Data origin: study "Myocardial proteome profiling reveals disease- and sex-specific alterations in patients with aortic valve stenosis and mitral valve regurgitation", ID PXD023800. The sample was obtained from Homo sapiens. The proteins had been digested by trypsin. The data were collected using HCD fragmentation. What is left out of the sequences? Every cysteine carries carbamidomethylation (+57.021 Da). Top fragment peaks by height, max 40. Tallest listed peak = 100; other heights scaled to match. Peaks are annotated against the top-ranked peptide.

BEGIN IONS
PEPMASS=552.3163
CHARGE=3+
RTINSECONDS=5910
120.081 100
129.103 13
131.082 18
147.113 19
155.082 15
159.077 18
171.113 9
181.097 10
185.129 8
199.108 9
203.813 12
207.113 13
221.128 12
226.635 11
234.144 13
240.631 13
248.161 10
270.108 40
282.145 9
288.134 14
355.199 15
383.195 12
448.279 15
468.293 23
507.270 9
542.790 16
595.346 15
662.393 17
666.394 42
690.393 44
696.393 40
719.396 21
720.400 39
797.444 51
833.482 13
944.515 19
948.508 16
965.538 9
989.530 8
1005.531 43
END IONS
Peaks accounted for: [(240.631, "b4(2+)"), (468.293, "y4"), (666.394, "y6"), (690.393, "b6"), (948.508, "y9-NH3"), (965.538, "y9"), (989.530, "b9")]
Candidate peptides: {"ERPPPLPTTPTPVPR": 0.60}
Precursor neutral mass: 1653.927 Da